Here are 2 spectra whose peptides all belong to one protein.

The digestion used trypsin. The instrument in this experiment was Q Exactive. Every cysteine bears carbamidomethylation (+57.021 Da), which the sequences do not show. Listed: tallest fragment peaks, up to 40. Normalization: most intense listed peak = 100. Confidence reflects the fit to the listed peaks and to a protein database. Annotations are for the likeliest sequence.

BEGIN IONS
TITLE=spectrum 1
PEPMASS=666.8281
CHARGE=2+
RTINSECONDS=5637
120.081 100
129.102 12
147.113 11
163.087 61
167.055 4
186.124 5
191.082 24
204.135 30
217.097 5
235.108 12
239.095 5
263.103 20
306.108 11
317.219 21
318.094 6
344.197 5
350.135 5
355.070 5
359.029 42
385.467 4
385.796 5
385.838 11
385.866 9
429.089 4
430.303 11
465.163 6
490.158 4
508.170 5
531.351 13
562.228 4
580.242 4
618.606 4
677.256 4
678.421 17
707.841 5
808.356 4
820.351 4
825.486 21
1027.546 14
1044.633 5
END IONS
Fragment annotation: 147.113 is y(1) +K | 204.135 is y(2) +G | 317.219 is y(3) +L | 430.303 is y(4) +L | 531.351 is y(5) +T | 678.421 is y(6) +F | 825.486 is y(7) +F | 1027.546 is y(9) +SD | 191.082 is b(1) +(carb)-F | 306.108 is b(2) +D | 508.170 is b(4) +SD | 129.102 is y(1)-H2O | 186.124 is y(2)-H2O | 490.158 is b(4)-H2O | 163.087 is a(1) | 235.108 is int DF-CO | 263.103 is int DF | 318.094 is int DSD | 350.135 is int SDF | 465.163 is int DSDF | 120.081 is immonium F
Best hit: (carb)-FDSDFFTLLGK, high

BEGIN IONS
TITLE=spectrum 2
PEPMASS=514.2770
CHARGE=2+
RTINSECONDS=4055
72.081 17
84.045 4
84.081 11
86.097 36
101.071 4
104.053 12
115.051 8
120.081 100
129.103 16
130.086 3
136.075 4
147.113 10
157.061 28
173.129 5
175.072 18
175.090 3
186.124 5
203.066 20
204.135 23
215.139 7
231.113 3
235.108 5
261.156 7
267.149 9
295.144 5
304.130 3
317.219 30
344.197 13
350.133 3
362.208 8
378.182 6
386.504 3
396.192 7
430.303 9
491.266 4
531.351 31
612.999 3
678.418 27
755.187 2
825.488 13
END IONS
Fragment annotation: 147.113 is y(1) +K | 204.135 is y(2) +G | 317.219 is y(3) +L | 430.303 is y(4) +L | 531.351 is y(5) +T | 678.418 is y(6) +F | 825.488 is y(7) +F | 203.066 is b(2) +SD | 350.133 is b(3) +F | 129.103 is y(1)-H2O | 130.086 is y(1)-NH3 | 186.124 is y(2)-H2O | 175.072 is a(2) | 215.139 is int TL | 267.149 is int FF-CO | 295.144 is int FF | 344.197 is int FTL-H2O | 362.208 is int FTL | 378.182 is int FFT-H2O | 396.192 is int FFT | 84.081 is immonium K-NH3 | 86.097 is immonium L/I | 120.081 is immonium F
Best hit: SDFFTLLGK, very high

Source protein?
META domain-containing protein (FUT82_14240, A0A0B7GWS9, Treponema phagedenis).

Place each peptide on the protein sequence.
FDSDFFTLLGK (125-135), SDFFTLLGK (127-135).

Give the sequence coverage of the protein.
The coverage comes to 11 of 168 residues, or 7%.